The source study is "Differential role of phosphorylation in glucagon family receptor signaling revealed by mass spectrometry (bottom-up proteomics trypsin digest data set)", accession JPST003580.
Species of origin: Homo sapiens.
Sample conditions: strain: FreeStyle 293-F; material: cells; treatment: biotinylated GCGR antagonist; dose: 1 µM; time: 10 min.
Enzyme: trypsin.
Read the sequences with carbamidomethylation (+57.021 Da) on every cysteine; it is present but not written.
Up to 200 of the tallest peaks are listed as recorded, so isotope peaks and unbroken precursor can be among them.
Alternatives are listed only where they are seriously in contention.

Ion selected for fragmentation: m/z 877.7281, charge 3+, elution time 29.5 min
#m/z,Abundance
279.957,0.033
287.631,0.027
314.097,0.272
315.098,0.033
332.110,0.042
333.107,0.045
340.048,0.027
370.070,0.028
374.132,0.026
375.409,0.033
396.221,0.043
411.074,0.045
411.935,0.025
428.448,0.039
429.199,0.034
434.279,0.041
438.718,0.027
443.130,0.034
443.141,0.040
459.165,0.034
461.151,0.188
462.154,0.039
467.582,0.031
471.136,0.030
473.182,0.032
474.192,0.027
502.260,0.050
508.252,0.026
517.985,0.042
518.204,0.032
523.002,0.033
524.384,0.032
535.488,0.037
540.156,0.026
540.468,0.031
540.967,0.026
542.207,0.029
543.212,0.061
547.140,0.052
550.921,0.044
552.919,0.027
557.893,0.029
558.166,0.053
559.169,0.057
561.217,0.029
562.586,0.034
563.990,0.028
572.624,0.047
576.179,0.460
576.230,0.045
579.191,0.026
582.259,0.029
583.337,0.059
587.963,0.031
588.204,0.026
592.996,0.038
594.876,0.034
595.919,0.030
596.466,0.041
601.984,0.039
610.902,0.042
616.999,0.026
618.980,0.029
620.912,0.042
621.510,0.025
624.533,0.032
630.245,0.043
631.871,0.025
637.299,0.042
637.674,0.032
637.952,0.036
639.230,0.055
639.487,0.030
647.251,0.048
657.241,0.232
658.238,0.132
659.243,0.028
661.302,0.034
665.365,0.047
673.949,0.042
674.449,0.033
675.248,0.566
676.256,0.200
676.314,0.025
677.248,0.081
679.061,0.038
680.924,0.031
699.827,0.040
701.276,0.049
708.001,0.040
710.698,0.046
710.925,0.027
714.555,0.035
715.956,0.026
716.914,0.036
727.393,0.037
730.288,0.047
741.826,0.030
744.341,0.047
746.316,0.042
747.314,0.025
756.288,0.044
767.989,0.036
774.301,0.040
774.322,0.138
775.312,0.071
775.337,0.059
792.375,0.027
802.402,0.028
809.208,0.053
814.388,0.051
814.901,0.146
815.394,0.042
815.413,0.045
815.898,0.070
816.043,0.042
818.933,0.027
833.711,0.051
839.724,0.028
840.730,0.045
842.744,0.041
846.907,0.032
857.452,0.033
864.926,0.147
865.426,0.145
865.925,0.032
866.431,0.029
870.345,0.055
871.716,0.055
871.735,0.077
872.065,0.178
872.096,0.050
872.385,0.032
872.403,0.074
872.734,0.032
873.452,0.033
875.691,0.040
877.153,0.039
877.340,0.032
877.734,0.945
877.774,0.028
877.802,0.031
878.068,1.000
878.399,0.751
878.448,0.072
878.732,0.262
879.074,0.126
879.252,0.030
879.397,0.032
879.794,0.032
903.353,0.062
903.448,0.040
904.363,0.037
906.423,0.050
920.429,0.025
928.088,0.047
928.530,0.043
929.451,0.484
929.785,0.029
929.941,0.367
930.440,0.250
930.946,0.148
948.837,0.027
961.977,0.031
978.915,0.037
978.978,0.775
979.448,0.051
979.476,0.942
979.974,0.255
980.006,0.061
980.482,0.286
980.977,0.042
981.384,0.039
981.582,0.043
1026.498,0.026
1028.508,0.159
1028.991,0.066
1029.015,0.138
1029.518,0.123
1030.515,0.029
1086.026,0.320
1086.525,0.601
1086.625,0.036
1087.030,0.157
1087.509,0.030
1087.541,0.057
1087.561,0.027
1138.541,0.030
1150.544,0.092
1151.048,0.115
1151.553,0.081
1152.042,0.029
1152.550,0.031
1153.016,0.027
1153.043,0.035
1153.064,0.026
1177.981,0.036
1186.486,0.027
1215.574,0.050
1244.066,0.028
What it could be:
* DSEEDVVETPAVSHDEHTHQEIK 0.90
Modified residues: none
Chemical formula: C109H167N31O45
Theoretical neutral mass: 2630.1732 Da
Error: -4.1 ppm
Organism: Homo sapiens
Observed mass: 2630.162 Da
Order not shown by the fragments: D1-E3, P10-S13, H14-E21, I22-K23
Matched peaks:
314.097: b3-H2O
315.098: b3-H2O+i
332.110: b3
443.141: b4-H2O
461.151: b4
462.154: b4+i
502.260: y8-H2O(2+)
508.252: int HQEI
558.166: b5-H2O
576.179: b5
637.299: y10(2+)
647.251: a6
657.241: b6-H2O
658.238: b6-H2O+i
659.243: b6-H2O+2i
675.248: b6
676.256: b6+i
774.322: b7
814.388: y14(2+)
864.926: y15(2+)
865.426: y15(2+)+i
865.925: y15(2+)+2i
866.431: y15(2+)+3i
871.735: precursor-H2O(3+)
872.065: precursor-NH3(3+)
872.403: precursor-NH3(3+)+i
872.734: precursor-NH3(3+)+2i
877.734: precursor(3+)
878.068: precursor(3+)+i
878.399: precursor(3+)+2i
878.732: precursor(3+)+3i
903.353: b8
904.363: b8+i
920.429: y16-H2O(2+)
929.451: y16(2+)
978.978: y17(2+)
979.476: y17(2+)+i
979.974: y17(2+)+2i
980.482: y17(2+)+3i
1028.508: y18(2+)
1029.015: y18(2+)+i
1029.518: y18(2+)+2i
1086.026: y19(2+)
1086.525: y19(2+)+i
1087.030: y19(2+)+2i
1087.541: y19(2+)+3i
1150.544: y20(2+)
1151.048: y20(2+)+i
1151.553: y20(2+)+2i
1177.981: b21-NH3(2+)
1186.486: b21(2+)